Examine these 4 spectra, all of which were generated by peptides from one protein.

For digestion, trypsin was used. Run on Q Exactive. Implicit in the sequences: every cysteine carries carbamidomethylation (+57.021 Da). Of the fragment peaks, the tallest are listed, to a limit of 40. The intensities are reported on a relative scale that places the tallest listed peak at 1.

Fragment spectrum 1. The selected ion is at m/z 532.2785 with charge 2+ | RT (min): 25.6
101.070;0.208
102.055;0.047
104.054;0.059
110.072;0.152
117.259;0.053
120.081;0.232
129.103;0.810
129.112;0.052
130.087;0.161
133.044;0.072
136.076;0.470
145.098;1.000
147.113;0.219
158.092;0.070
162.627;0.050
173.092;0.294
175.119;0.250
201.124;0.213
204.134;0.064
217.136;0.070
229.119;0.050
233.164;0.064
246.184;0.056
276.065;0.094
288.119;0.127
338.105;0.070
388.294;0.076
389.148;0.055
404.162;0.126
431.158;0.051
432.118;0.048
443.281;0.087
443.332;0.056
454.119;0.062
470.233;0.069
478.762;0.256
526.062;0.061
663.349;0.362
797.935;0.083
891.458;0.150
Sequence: TADICDKLK
Confidence: very strong
Fragment annotation: 129.103: y1-H2O, 130.087: y1-NH3, 133.044: imm C(cam), 145.098: a2, 147.113: y1, 173.092: b2, 288.119: b3, 388.294: y3, 389.148: internal-DIC, 404.162: internal-CDK, 663.349: y5, 891.458: y7

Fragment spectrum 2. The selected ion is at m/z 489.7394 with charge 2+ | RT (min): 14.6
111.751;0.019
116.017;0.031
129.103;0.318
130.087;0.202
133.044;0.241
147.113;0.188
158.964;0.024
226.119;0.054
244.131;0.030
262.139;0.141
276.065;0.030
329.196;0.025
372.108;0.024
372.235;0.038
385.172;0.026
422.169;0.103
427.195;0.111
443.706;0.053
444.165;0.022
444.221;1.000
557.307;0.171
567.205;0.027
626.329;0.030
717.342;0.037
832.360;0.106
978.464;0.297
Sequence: RTADICDK
Confidence: very strong
Fragment annotation: 129.103: y1-H2O, 130.087: y1-NH3, 133.044: imm C(cam), 147.113: y1, 244.131: y2-H2O, 262.139: y2, 276.065: internal-CD, 329.196: b3, 422.169: y3, 427.195: b4-NH3, 444.221: b4, 557.307: b5, 717.342: b6, 832.360: b7, 978.464: parent

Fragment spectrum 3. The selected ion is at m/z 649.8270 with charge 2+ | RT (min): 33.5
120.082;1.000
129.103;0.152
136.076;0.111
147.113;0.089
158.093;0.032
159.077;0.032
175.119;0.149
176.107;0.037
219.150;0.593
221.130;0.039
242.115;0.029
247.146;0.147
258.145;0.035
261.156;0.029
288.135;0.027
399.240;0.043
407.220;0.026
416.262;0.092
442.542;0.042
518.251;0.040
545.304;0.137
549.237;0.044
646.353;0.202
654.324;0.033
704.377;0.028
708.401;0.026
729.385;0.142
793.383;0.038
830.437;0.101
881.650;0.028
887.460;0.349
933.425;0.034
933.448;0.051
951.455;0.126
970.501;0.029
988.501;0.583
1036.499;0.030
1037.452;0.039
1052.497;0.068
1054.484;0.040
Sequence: VFTGTM[+15.9949]TEQLR
Confidence: very strong
Fragment annotation: 120.082: imm F, 158.093: y1-NH3, 159.077: internal-TG, 175.119: y1, 219.150: a2, 247.146: b2, 399.240: y3-NH3, 416.262: y3, 545.304: y4, 646.353: y5, 729.385: y6-CH4SO, 793.383: y6, 830.437: y7-CH4SO, 887.460: y8-CH4SO, 933.448: y8-H2O, 951.455: y8, 988.501: y9-CH4SO, 1052.497: y9

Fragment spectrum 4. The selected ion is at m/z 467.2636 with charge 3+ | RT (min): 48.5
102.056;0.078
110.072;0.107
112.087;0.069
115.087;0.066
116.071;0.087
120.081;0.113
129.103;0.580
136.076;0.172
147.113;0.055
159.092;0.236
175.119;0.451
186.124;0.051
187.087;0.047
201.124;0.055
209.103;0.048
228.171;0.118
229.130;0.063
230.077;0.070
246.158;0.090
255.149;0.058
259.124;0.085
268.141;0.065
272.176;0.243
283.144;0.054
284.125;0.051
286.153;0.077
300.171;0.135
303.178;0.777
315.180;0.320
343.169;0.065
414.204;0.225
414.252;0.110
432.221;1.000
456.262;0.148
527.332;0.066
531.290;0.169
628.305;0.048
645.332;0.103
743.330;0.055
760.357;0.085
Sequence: VKWILDNVEGAR
Confidence: very strong
Fragment annotation: 102.056: imm E, 112.087: imm R-NH3, 159.092: imm W, 175.119: y1, 228.171: b2, 229.130: y2-NH3, 230.077: internal-DN, 246.158: y2, 272.176: internal-WI-CO, 286.153: y3-NH3, 300.171: internal-WI, 303.178: y3, 315.180: internal-KW, 414.252: b3, 432.221: y4, 527.332: b4, 531.290: y5, 628.305: y6-NH3, 645.332: y6, 743.330: y7-NH3, 760.357: y7

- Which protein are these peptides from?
  Glycerol kinase (glpK, A0A0B7GW15, Treponema phagedenis).

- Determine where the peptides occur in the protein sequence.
  RTADICDK (106-113), TADICDKLK (107-115), VKWILDNVEGAR (140-151), VFTGTMTEQLR (468-478).

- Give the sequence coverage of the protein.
  33 of 498 residues; coverage 7%.